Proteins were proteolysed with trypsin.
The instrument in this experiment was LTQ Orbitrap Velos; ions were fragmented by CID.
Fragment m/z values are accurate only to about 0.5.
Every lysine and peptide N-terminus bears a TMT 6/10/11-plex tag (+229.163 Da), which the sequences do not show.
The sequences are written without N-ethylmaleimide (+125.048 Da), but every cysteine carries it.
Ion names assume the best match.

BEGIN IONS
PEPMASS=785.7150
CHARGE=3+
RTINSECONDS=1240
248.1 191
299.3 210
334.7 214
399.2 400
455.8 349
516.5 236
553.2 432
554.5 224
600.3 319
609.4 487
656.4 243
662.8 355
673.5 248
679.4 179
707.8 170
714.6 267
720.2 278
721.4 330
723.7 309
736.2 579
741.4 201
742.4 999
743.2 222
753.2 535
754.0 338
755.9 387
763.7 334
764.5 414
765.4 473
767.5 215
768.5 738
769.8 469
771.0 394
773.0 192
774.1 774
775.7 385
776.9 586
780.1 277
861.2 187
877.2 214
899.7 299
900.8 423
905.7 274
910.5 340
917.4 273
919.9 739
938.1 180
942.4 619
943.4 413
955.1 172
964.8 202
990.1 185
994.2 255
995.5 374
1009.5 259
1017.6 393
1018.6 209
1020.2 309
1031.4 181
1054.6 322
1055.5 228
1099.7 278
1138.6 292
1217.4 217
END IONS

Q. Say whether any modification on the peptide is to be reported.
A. The answer is no.

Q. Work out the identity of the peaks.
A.
| m/z | ion |
|---|---|
| 299.3 | b3^2+ |
| 334.7 | b4^2+ |
| 399.2 | b5^2+ |
| 455.8 | b6^2+ |
| 516.5 | y3 or y7^2+ |
| 609.4 | y9^2+ |
| 662.8 | b10^2+ |
| 679.4 | y4 |
| 714.6 | y11-H2O^2+ |
| 720.2 | b11^2+ |
| 723.7 | y11^2+ |
| 910.5 | b6 |
| 917.4 | y6 |
| 1009.5 | b7 |
| 1031.4 | y7 |
| 1138.6 | b8 |
| 1217.4 | y9 |

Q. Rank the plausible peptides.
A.
* THEAEIVEGENHTYCIR - 99%

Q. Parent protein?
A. Filamin-A (Flna, Q8BTM8), residues 2185 to 2201.